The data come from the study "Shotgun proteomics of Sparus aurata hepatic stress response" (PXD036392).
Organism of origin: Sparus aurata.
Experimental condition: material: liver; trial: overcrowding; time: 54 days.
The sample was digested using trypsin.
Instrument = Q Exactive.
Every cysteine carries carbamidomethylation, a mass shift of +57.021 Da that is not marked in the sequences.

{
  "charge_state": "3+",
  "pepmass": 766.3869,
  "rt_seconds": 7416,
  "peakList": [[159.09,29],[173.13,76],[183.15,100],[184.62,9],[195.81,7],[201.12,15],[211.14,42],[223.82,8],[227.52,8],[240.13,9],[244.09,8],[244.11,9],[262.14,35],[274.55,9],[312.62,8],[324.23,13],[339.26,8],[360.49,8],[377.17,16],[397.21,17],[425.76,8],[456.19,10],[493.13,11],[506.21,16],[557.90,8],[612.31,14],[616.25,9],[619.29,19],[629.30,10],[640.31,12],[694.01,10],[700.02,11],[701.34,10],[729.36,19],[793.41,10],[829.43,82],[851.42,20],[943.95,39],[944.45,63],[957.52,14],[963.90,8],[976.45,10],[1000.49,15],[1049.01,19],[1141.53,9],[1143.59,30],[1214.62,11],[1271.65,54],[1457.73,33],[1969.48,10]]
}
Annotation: internal IP-CO 183.15, y7 829.43, a2 173.13, y17^2+ 13C 944.45, y12 1271.65, internal IP 211.14, y17^2+ 943.95, y2 262.14, y13 1457.73, y10 1143.59, Imm-W 159.09, y13^2+ 729.36, y5 619.29, y19^2+ 1049.01, internal PLGE 397.21, y3 377.17, y4 506.21, b2 201.12, y18^2+ 1000.49, y8 957.52, internal IPL 324.23, internal PLGEGW 640.31, y11 1214.62, internal GW 244.11, internal GEG 244.09
Peptide: SIPLGEGWWGAGEKPLLEDDK
How sure: 99%
Other contenders: n/a
PTMs: none
Elemental formula: C105H157N25O33
Explained intensity: 77%
Bond coverage: 13 of 20
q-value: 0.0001
Protein match: Epoxide hydrolase 1 (LOC115596303, A0A671YVR0)
Position in protein: 180-200
Measured neutral mass: 2296.139 Da
Stretches of unproven order: S1-I2, G5-W8, G12-E13, P15-L16, D20-K21